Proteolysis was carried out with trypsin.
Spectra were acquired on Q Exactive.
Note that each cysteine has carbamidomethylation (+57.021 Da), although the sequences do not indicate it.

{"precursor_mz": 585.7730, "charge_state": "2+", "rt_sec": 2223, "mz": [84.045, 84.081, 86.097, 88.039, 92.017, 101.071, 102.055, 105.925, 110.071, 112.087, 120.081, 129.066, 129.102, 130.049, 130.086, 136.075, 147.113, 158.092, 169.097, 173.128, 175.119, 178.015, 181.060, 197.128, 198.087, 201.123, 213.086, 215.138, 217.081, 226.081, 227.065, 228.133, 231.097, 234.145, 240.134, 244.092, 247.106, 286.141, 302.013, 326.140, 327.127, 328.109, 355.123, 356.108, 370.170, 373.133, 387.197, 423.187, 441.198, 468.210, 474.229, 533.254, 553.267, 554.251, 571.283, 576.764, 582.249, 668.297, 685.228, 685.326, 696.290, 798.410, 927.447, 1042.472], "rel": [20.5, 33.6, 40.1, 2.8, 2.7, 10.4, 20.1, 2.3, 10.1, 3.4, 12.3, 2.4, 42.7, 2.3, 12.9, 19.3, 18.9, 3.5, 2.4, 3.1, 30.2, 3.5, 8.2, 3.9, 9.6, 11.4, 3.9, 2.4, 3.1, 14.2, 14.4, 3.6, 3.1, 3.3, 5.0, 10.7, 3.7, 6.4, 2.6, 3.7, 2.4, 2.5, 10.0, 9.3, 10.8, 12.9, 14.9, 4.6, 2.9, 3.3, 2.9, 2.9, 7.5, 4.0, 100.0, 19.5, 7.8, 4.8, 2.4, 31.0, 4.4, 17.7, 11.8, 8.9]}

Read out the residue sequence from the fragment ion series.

The precursor at m/z 585.7730 with charge 2+ has a neutral mass of 1169.531 Da.

y series read C-terminus first; origin at water plus a proton (19.018):
y1 175.119: +156.101 = R
y3 387.197: +212.078 = maybe D + P; order not shown
y4 474.229: +87.032 = S
y5 571.283: +97.054 = P
y6 685.326: +114.043 = N
y7 798.410: +113.084 = L/I
y8 927.447: +129.037 = E
y9 1042.472: +115.025 = D
Step from the final y ion to the whole peptide (MH+): 128.07 = Q

The b-ion series, read from the N-terminus, with a start of 1.007 (one proton):
b2 244.092: +243.085 = maybe D + Q, or E + N, or G + W; order not shown
b3 373.133: +129.041 = E

Together the steps give QDELNPS{212.078}R, with each open stretch written as its mass. L stands for leucine or isoleucine, which have the same mass.

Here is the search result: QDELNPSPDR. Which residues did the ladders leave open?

PD weighs 212.080, for the gap of 212.078.
The peptide's calculated mass is 1169.531 Da.

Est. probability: 0.99
Peak labels:
mz,ion
175.119,y1
387.197,y3
474.229,y4
571.283,y5
286.141,y5++
685.326,y6
798.410,y7
927.447,y8
1042.472,y9
244.092,b2
373.133,b3
158.092,y1-NH3
370.170,y3-NH3
553.267,y5-H2O
554.251,y5-NH3
668.297,y6-NH3
226.081,b2-H2O
227.065,b2-NH3
355.123,b3-H2O
356.108,b3-NH3
468.210,b4-H2O
582.249,b5-H2O
101.071,a1
576.764,prec-H2O++
213.086,internal PD
228.133,internal LN
84.045,E-H2O immonium
86.097,L/I immonium
88.039,D immonium
102.055,E immonium
112.087,R-NH3 immonium